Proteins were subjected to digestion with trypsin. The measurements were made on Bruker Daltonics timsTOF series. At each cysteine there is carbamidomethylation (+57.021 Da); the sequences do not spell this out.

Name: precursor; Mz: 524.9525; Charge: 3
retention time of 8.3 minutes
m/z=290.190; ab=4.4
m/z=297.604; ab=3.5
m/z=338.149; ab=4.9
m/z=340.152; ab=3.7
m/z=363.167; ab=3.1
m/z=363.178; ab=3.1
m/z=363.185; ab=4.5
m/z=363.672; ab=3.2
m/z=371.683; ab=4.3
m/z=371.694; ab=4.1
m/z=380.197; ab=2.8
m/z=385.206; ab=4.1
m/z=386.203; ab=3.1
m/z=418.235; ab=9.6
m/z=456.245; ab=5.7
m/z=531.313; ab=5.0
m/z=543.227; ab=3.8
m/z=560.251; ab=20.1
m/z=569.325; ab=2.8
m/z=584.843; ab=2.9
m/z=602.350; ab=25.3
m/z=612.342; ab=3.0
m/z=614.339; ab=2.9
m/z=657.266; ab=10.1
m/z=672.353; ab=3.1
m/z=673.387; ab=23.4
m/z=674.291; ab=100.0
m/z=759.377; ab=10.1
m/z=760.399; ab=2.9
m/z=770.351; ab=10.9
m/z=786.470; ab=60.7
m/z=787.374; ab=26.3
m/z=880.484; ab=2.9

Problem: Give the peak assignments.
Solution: 531.31 [y5], 602.35 [y6], 673.39 [y7], 786.47 [y8], 560.25 [b5], 674.29 [b6], 787.37 [b7], 543.23 [b5-NH3], 657.27 [b6-NH3], 770.35 [b7-NH3], 759.38 [a7], 385.21 [internal-AAIE]

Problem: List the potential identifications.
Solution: KEGMNNIIAAIEAAK
Confidence: 0.99
Next best: none

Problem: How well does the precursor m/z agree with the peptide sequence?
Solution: By calculation the m/z is 524.9520, which means an error of +1.0 ppm.

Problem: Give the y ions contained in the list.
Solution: y5, y6, y7 and y8.

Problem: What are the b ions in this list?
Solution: b5, b6 and b7.

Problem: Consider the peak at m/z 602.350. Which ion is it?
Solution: Peak m/z 602.350 -> y6: the last 6 residues (AIEAAK), charge 1+.